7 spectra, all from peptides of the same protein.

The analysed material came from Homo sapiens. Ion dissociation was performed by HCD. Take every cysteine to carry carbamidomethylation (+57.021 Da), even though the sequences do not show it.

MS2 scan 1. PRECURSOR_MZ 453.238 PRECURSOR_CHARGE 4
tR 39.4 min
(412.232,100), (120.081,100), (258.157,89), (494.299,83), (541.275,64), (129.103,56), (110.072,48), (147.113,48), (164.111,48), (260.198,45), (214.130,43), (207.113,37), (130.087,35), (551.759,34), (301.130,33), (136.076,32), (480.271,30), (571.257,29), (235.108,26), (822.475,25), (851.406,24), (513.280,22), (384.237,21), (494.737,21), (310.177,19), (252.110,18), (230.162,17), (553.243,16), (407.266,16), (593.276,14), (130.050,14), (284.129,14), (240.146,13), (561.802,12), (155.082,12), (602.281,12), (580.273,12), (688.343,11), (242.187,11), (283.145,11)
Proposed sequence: RTPGEFYHNTLSFLK (0.99)
Assigned peaks:
y(1)	147.113
y(2)	260.198
y(3)	407.266
y(4)	494.299
y(7)	822.475
y(8)^2	480.271
y(9)^2	561.802
b(2)	258.157
b(4)	412.232
b(5)	541.275
b(6)	688.343
b(7)	851.406
b(8)^2	494.737
b(9)^2	551.759
b(10)^2	602.281
y(1)-H2O	129.103
y(1)-NH3	130.087
y(2)-H2O	242.187
b(2)-H2O	240.146
b(10)-H2O^2	593.276
a(2)	230.162
a(4)	384.237
a(5)	513.280
internal PG	155.082
internal SF-CO	207.113
internal SF	235.108
internal HN	252.110
internal YH	301.130
H immonium	110.072
F immonium	120.081
Y immonium	136.076

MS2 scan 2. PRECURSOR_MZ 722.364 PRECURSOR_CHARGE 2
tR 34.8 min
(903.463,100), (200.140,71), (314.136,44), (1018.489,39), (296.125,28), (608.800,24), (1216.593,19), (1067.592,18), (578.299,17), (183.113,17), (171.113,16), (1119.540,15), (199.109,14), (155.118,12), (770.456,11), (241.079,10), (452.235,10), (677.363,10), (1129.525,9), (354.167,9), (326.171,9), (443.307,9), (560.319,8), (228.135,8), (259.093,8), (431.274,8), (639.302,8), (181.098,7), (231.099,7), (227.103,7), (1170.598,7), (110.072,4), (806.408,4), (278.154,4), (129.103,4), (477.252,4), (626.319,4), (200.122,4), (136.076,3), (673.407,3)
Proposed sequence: NLPTDPEVTQAMK (0.99)
Assigned peaks:
y(2)	278.154
y(4)	477.252
y(5)	578.299
y(6)	677.363
y(7)	806.408
y(8)	903.463
y(8)^2	452.235
y(9)	1018.489
y(10)	1119.540
y(11)	1216.593
y(11)^2	608.800
b(2)	228.135
y(1)-H2O	129.103
a(2)	200.140
internal PT-CO	171.113
internal PT-H2O	181.098
internal PT	199.109
internal PE	227.103
internal PTD-H2O	296.125
internal PTD	314.136
internal PEV	326.171
internal PEVTQA	626.319
internal PTDPEV	639.302

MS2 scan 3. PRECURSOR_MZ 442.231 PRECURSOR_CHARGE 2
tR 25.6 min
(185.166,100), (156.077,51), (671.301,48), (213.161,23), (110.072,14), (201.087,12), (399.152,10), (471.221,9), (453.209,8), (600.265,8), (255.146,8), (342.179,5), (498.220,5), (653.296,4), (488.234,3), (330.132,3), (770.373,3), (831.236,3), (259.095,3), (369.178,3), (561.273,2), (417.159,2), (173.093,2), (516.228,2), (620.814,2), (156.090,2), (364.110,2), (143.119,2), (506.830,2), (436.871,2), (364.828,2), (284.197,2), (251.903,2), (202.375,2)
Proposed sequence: LVAEQ[Deamidated]SVH (0.99)
Assigned peaks:
y(1)	156.077
y(2)	255.146
y(3)	342.179
y(4)	471.221
y(5)	600.265
y(6)	671.301
y(7)	770.373
b(2)	213.161
b(3)	284.197
y(4)-H2O	453.209
y(6)-H2O	653.296
a(2)	185.166
internal AE-CO	173.093
internal AE	201.087
internal EQ[Deamidated]	259.095
internal AEQ[Deamidated]	330.132
H immonium	110.072

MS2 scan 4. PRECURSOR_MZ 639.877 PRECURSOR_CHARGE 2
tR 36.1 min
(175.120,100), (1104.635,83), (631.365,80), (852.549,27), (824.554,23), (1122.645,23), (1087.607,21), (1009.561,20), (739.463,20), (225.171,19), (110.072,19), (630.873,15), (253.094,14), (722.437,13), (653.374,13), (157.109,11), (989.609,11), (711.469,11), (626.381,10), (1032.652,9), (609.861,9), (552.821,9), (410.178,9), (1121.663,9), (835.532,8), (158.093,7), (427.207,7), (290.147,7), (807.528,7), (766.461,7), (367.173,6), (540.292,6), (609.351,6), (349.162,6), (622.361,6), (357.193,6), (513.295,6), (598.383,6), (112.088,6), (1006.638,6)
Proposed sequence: RLGWILIHDR (0.99)
Assigned peaks:
y(1)	175.120
y(2)	290.147
y(3)	427.207
y(4)	540.292
y(5)	653.374
y(6)	766.461
y(8)	1009.561
y(9)	1122.645
b(4)	513.295
b(5)	626.381
b(6)	739.463
b(7)	852.549
b(8)	989.609
b(9)	1104.635
b(9)^2	552.821
y(1)-H2O	157.109
y(1)-NH3	158.093
y(3)-NH3	410.178
b(5)-NH3	609.351
b(6)-NH3	722.437
b(9)-NH3	1087.607
a(5)	598.383
a(6)	711.469
a(7)	824.554
p-H2O^2	630.873
p-NH3^2	631.365
internal HD	253.094
internal LGW	357.193
H immonium	110.072
R-NH3 immonium	112.088

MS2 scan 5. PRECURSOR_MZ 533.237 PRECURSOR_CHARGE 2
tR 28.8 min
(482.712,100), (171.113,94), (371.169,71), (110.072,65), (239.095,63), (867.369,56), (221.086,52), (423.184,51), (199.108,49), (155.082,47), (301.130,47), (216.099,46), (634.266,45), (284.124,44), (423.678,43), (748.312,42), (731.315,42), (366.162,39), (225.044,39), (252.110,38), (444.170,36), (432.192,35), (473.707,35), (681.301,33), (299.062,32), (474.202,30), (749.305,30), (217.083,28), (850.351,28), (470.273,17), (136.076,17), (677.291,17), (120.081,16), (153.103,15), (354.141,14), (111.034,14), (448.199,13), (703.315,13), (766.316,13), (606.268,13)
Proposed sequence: TPGEFYHNT (0.99)
Assigned peaks:
y(3)	371.169
y(5)	681.301
y(7)	867.369
y(8)^2	482.712
b(2)	199.108
b(8)^2	473.707
y(2)-H2O	216.099
y(2)-NH3	217.083
y(3)-NH3	354.141
y(8)-NH3^2	474.202
b(6)-H2O	677.291
a(2)	171.113
internal PG	155.082
internal HN	252.110
internal PGE	284.124
internal YH	301.130
internal FYH	448.199
internal PGEFYH	731.315
H immonium	110.072
F immonium	120.081
Y immonium	136.076

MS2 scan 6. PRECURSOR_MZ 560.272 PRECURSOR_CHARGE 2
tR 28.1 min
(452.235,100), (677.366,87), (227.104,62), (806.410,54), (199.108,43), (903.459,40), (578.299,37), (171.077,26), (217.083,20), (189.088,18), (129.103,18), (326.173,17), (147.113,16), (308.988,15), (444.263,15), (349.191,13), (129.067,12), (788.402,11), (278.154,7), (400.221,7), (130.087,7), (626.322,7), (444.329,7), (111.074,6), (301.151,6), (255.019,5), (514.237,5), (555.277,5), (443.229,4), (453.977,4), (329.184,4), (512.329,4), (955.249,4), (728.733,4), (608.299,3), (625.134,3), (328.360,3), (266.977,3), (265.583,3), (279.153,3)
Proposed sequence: TDPEVTQAMK (0.99)
Assigned peaks:
y(1)	147.113
y(2)	278.154
y(3)	349.191
y(5)	578.299
y(6)	677.366
y(7)	806.410
y(8)	903.459
y(8)^2	452.235
b(2)	217.083
y(1)-H2O	129.103
y(1)-NH3	130.087
y(7)-H2O	788.402
y(8)-H2O^2	443.229
a(2)	189.088
internal PE-CO	199.108
internal PE	227.104
internal TQA	301.151
internal PEV	326.173
internal VTQ	329.184
internal VTQA	400.221
internal PEVTQ	555.277

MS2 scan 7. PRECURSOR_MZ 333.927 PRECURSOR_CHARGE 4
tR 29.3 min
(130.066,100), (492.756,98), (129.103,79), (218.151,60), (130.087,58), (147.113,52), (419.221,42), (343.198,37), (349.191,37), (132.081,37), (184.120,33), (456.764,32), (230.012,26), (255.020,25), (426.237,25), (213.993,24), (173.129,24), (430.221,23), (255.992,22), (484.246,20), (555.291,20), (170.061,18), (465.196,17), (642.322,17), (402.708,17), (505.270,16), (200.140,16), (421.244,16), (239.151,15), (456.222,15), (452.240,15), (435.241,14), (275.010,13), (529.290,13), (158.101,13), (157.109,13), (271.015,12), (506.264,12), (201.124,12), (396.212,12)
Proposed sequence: RWSVRPSDMAK (0.99)
Assigned peaks:
y(1)	147.113
y(2)	218.151
y(3)	349.191
y(7)^2	402.708
y(8)^2	452.240
b(3)	430.221
b(4)	529.290
b(5)^2	343.198
b(7)^2	435.241
b(8)^2	492.756
y(1)-H2O	129.103
y(1)-NH3	130.087
y(2)-H2O	200.140
y(2)-NH3	201.124
b(7)-H2O^2	426.237
b(8)-NH3^2	484.246
internal RPSD	456.222

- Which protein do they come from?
  Tyrosine aminotransferase (TAT, P17735).

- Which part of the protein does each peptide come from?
  RWSVRPSDMAK (40-50), NLPTDPEVTQAMK (86-98), TDPEVTQAMK (89-98), RLGWILIHDR (288-297), RTPGEFYHNTLSFLK (333-347), TPGEFYHNT (334-342), LVAEQSVH (396-403).

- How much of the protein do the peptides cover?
  They cover 57 of 454 residues (13%).